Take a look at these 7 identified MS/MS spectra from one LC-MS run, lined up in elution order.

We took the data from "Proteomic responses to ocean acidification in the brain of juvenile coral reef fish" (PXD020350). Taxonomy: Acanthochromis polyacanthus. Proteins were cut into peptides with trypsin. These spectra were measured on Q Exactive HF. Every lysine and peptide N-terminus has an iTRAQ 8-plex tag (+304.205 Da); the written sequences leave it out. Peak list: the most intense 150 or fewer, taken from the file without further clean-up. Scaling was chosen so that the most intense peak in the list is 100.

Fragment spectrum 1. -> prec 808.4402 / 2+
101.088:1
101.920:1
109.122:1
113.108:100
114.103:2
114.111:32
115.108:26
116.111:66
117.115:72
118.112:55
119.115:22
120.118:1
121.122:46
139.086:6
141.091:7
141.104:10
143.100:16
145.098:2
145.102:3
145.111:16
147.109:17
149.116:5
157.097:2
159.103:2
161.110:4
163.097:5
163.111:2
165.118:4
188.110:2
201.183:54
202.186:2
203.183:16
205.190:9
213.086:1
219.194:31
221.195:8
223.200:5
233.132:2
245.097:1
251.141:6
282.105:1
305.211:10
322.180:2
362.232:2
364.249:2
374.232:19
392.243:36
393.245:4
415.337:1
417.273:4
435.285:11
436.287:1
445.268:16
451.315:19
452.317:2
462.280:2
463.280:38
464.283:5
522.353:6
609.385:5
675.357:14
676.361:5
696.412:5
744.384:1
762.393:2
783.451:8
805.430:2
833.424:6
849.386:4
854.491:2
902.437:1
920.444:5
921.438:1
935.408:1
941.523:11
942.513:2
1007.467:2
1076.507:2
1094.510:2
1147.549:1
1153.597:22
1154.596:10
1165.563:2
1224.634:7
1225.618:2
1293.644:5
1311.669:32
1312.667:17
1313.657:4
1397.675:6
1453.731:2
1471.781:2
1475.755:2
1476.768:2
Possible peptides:
#1 SAPDSASSSAK [0.99]
What each peak is: 113.108 [tag reporter] | 114.103 [tag reporter] | 114.111 [tag reporter] | 115.108 [tag reporter] | 116.111 [tag reporter] | 117.115 [tag reporter] | 118.112 [tag reporter] | 119.115 [tag reporter] | 120.118 [tag reporter] | 121.122 [tag reporter] | 305.211 [whole tag] | 364.249 [a1] | 392.243 [b1] | 393.245 [b1 13C] | 435.285 [a2] | 436.287 [a2 13C] | 445.268 [b2-H2O] | 451.315 [y1] | 452.317 [y1 13C] | 463.280 [b2] | 464.283 [b2 13C] | 522.353 [y2] | 609.385 [y3] | 675.357 [b4] | 676.361 [b4 13C] | 696.412 [y4] | 744.384 [b5-H2O] | 762.393 [b5] | 783.451 [y5] | 805.430 [a6] | 833.424 [b6] | 854.491 [y6] | 902.437 [b7-H2O] | 920.444 [b7] | 941.523 [y7] | 1076.507 [b9-H2O] | 1094.510 [b9] | 1147.549 [b10-H2O] | 1153.597 [y9] | 1154.596 [y9 13C] | 1165.563 [b10] | 1224.634 [y10]

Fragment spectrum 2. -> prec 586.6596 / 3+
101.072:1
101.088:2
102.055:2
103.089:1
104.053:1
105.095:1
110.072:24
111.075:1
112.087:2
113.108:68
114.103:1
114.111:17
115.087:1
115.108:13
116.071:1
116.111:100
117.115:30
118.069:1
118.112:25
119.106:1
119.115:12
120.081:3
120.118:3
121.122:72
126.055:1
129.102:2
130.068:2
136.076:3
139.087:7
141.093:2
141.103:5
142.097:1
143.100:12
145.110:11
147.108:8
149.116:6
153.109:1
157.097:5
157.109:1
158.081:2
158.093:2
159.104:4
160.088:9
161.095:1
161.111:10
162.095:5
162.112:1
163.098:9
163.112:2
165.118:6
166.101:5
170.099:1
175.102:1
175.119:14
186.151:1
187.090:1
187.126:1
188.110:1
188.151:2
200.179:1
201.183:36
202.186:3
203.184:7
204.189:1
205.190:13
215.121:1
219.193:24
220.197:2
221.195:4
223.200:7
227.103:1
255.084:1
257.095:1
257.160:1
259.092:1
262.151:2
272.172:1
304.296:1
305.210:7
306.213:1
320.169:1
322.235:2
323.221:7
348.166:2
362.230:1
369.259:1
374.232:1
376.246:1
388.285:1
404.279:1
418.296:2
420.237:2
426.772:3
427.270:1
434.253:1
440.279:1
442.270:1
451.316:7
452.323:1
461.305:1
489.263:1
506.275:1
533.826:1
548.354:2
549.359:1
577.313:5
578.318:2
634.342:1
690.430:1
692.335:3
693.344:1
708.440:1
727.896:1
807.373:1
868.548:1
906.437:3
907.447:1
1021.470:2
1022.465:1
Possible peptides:
#1 KDVDDATMVR [0.90]
What each peak is: 104.053 [immonium M] | 112.087 [immonium R-NH3] | 113.108 [tag reporter] | 114.103 [tag reporter] | 114.111 [tag reporter] | 115.108 [tag reporter] | 116.111 [tag reporter] | 117.115 [tag reporter] | 118.112 [tag reporter] | 119.106 [tag reporter] | 119.115 [tag reporter] | 120.118 [tag reporter] | 121.122 [tag reporter] | 157.109 [y1-H2O] | 158.093 [y1-NH3] | 175.119 [y1] | 257.160 [y2-NH3] | 305.210 [whole tag] | 306.213 [whole tag 13C] | 369.259 [b1 2+] | 426.772 [b2 2+] | 427.270 [b2 2+ 13C] | 506.275 [y4] | 533.826 [b4 2+] | 577.313 [y5] | 578.318 [y5 13C] | 692.335 [y6] | 693.344 [y6 13C] | 807.373 [y7] | 906.437 [y8] | 907.447 [y8 13C] | 1021.470 [y9] | 1022.465 [y9 13C]

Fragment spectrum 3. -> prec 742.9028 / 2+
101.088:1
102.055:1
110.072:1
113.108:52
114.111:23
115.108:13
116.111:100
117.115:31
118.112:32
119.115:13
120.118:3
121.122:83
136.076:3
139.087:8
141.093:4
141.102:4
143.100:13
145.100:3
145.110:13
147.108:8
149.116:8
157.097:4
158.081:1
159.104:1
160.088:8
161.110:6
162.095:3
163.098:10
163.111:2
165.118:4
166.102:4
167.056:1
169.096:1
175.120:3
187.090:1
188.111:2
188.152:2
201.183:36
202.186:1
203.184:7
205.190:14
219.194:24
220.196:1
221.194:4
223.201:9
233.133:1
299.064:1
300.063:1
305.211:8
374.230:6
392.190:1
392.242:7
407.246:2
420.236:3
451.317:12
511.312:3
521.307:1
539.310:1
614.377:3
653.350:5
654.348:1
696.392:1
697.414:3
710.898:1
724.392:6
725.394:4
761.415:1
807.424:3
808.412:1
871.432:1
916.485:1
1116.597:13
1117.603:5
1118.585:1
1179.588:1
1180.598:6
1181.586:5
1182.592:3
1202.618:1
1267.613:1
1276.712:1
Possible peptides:
#1 SFNAM(ox)YK [0.90]
What each peak is: 113.108 [tag reporter] | 114.111 [tag reporter] | 115.108 [tag reporter] | 116.111 [tag reporter] | 117.115 [tag reporter] | 118.112 [tag reporter] | 119.115 [tag reporter] | 120.118 [tag reporter] | 121.122 [tag reporter] | 136.076 [immonium Y] | 305.211 [whole tag] | 392.242 [b1] | 451.317 [y1] | 511.312 [a2] | 521.307 [b2-H2O] | 539.310 [b2] | 614.377 [y2] | 653.350 [b3] | 654.348 [b3 13C] | 696.392 [a4] | 697.414 [y3-CH4SO] | 724.392 [b4] | 725.394 [b4 13C] | 761.415 [y3] | 807.424 [b5-CH4SO] | 871.432 [b5]

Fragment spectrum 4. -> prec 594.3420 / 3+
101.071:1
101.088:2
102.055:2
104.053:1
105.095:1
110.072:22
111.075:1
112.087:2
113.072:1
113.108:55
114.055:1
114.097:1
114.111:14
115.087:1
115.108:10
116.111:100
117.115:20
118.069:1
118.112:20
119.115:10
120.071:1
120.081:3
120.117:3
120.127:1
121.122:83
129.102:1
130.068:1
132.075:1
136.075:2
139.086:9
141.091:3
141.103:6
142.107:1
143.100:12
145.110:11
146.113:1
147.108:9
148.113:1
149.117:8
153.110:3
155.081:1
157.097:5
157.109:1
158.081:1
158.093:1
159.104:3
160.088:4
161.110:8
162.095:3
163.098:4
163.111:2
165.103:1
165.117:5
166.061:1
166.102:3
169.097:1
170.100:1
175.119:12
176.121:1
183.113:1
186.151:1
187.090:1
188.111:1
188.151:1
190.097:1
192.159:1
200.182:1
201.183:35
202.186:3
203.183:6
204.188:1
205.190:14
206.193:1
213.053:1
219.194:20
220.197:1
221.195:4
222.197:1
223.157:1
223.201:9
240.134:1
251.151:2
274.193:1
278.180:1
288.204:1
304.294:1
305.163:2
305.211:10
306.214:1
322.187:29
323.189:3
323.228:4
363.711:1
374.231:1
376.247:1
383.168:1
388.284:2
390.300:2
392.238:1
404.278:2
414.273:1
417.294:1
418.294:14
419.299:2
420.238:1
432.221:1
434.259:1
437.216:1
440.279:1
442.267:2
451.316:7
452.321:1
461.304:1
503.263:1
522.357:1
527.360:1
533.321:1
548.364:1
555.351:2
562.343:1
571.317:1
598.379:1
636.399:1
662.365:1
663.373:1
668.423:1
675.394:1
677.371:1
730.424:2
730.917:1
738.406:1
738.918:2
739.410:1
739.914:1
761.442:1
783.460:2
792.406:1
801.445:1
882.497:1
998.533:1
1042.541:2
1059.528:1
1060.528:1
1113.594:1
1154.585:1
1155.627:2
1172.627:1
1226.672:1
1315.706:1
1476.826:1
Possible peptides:
#1 IHLDEKDFR [0.99]
What each peak is: 102.055 [immonium E] | 110.072 [immonium H] | 111.075 [immonium H 13C] | 112.087 [immonium R-NH3] | 113.108 [tag reporter] | 114.111 [tag reporter] | 115.108 [tag reporter] | 116.111 [tag reporter] | 117.115 [tag reporter] | 118.112 [tag reporter] | 119.115 [tag reporter] | 120.117 [tag reporter] | 121.122 [tag reporter] | 157.109 [y1-H2O] | 158.093 [y1-NH3] | 175.119 [y1] | 176.121 [y1 13C] | 278.180 [b2 2+] | 305.163 [y2-NH3] | 305.211 [whole tag] | 306.214 [whole tag 13C] | 322.187 [y2] | 323.189 [y2 13C] | 390.300 [a1] | 392.238 [b4 2+] | 418.294 [b1] | 419.299 [b1 13C] | 437.216 [y3] | 527.360 [a2] | 555.351 [b2] | 730.424 [b7 2+] | 783.460 [b4] | 792.406 [internal DEKD] | 1113.594 [y6] | 1226.672 [y7]

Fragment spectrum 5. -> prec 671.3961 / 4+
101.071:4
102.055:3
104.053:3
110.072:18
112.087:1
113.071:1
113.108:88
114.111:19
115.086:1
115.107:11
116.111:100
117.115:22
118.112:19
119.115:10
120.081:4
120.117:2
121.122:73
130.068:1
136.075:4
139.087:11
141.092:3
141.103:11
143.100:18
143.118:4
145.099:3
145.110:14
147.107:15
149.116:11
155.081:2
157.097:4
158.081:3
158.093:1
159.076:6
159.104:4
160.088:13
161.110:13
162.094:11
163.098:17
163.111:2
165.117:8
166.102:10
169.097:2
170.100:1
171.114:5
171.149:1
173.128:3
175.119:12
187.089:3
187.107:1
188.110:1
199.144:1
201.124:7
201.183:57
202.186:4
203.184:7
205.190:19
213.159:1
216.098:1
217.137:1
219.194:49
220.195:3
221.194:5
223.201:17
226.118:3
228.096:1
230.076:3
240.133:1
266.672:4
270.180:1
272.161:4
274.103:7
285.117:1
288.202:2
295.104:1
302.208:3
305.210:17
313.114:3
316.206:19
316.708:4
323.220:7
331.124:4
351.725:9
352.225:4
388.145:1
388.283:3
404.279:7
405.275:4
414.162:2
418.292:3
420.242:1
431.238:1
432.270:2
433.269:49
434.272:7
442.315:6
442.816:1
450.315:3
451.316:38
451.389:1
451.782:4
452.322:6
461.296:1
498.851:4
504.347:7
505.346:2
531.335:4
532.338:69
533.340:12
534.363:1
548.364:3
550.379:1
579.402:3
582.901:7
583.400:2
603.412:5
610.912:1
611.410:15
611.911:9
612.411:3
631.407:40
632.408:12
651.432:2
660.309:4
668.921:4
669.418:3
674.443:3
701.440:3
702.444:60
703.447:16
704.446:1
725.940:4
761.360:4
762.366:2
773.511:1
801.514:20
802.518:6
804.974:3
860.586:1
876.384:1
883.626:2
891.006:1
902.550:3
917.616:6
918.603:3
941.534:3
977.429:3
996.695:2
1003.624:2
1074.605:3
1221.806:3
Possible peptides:
#1 QVVAVTGDGTNDGPALKK [0.99]
What each peak is: 101.071 [immonium Q] | 113.108 [tag reporter] | 114.111 [tag reporter] | 115.107 [tag reporter] | 116.111 [tag reporter] | 117.115 [tag reporter] | 118.112 [tag reporter] | 119.115 [tag reporter] | 120.117 [tag reporter] | 121.122 [tag reporter] | 226.118 [internal GPA] | 230.076 [internal GDG] | 270.180 [internal VVA] | 272.161 [internal AVT] | 274.103 [internal TGD] | 305.210 [whole tag] | 313.114 [internal TND-H2O] | 331.124 [internal TND] | 388.145 [internal DGTN] | 405.275 [a1] | 433.269 [b1] | 434.272 [b1 13C] | 442.315 [y2 2+] | 442.816 [y2 2+ 13C] | 451.316 [y1] | 452.322 [y1 13C] | 498.851 [y3 2+] | 504.347 [a2] | 505.346 [a2 13C] | 532.338 [b2] | 533.340 [b2 13C] | 534.363 [y4 2+] | 582.901 [y5 2+] | 583.400 [y5 2+ 13C] | 603.412 [a3] | 611.410 [y6 2+] | 611.911 [y6 2+ 13C] | 612.411 [y6 2+ 13C2] | 631.407 [b3] | 632.408 [b3 13C] | 668.921 [y7 2+] | 669.418 [y7 2+ 13C] | 674.443 [a4] | 702.444 [b4] | 703.447 [b4 13C] | 704.446 [b4 13C2] | 725.940 [y8 2+] | 773.511 [a5] | 801.514 [b5] | 802.518 [b5 13C] | 804.974 [y10 2+] | 883.626 [y2] | 891.006 [y12 2+] | 902.550 [b6] | 941.534 [y13 2+] | 996.695 [y3] | 1074.605 [b8] | 1221.806 [y6]

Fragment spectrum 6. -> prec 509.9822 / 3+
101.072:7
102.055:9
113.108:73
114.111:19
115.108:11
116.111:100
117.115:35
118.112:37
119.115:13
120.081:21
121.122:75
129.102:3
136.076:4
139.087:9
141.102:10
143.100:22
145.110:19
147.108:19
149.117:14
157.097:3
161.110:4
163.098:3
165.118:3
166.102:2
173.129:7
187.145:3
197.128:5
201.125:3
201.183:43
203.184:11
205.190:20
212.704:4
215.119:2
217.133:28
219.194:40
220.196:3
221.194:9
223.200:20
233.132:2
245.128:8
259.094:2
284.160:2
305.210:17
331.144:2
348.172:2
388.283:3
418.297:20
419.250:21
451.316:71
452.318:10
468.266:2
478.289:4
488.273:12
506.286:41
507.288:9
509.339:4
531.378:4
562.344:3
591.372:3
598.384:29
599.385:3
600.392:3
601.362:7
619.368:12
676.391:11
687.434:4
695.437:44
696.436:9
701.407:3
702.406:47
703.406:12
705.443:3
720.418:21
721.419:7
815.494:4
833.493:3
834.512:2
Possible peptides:
#1 NSITIPFK [0.99]
What each peak is: 113.108 [tag reporter] | 114.111 [tag reporter] | 115.108 [tag reporter] | 116.111 [tag reporter] | 117.115 [tag reporter] | 118.112 [tag reporter] | 119.115 [tag reporter] | 121.122 [tag reporter] | 217.133 [internal PF-CO] | 245.128 [internal PF] | 305.210 [whole tag] | 419.250 [b1] | 451.316 [y1] | 452.318 [y1 13C] | 478.289 [a2] | 488.273 [b2-H2O] | 506.286 [b2] | 507.288 [b2 13C] | 591.372 [a3] | 598.384 [y2] | 599.385 [y2 13C] | 601.362 [b3-H2O] | 619.368 [b3] | 695.437 [y3] | 696.436 [y3 13C] | 702.406 [b4-H2O] | 703.406 [b4-H2O 13C] | 720.418 [b4] | 721.419 [b4 13C] | 815.494 [b5-H2O] | 833.493 [b5]

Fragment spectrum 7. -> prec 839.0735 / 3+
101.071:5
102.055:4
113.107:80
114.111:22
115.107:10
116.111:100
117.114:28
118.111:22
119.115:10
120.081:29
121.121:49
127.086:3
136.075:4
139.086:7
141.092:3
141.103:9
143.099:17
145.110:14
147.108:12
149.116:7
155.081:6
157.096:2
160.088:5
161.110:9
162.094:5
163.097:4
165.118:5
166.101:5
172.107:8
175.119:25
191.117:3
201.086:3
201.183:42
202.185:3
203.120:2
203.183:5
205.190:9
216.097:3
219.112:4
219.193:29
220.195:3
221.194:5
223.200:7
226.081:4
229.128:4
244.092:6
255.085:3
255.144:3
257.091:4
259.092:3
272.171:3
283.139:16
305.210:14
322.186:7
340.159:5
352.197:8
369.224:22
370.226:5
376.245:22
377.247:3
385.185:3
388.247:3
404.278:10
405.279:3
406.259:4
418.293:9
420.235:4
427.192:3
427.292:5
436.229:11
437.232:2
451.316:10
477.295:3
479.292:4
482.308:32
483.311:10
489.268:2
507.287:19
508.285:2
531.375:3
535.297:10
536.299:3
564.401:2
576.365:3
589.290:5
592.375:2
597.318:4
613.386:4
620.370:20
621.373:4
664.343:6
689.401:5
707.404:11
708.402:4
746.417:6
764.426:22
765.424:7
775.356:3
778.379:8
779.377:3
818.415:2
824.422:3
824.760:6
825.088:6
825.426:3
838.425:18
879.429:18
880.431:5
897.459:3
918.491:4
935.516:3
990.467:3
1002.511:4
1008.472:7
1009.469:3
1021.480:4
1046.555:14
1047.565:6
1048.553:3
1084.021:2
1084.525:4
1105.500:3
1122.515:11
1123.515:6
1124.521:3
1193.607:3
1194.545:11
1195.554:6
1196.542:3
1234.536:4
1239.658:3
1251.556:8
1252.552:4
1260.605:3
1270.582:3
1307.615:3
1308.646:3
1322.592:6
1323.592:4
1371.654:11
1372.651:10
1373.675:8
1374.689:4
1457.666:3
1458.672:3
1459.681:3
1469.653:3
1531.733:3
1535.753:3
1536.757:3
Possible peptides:
#1 AMLSGPGQFAENETNEVNFR [0.99]
What each peak is: 101.071 [immonium Q] | 102.055 [immonium E] | 113.107 [tag reporter] | 114.111 [tag reporter] | 115.107 [tag reporter] | 116.111 [tag reporter] | 117.114 [tag reporter] | 118.111 [tag reporter] | 119.115 [tag reporter] | 121.121 [tag reporter] | 175.119 [y1] | 283.139 [internal PGQ] | 305.210 [whole tag] | 322.186 [y2] | 340.159 [internal GPGQ] | 376.245 [b1] | 377.247 [b1 13C] | 436.229 [y3] | 437.232 [y3 13C] | 479.292 [a2] | 507.287 [b2] | 535.297 [y4] | 536.299 [y4 13C] | 592.375 [a3] | 620.370 [b3] | 621.373 [b3 13C] | 664.343 [y5] | 689.401 [b4-H2O] | 707.404 [b4] | 708.402 [b4 13C] | 746.417 [b5-H2O] | 764.426 [b5] | 765.424 [b5 13C] | 778.379 [y6] | 779.377 [y6 13C] | 879.429 [y7] | 880.431 [y7 13C] | 918.491 [b7] | 990.467 [y8-H2O] | 1008.472 [y8] | 1009.469 [y8 13C] | 1046.555 [b8] | 1047.565 [b8 13C] | 1122.515 [y9] | 1123.515 [y9 13C] | 1124.521 [y9 13C2] | 1234.536 [y10-NH3] | 1251.556 [y10] | 1252.552 [y10 13C] | 1322.592 [y11] | 1323.592 [y11 13C] | 1469.653 [y12]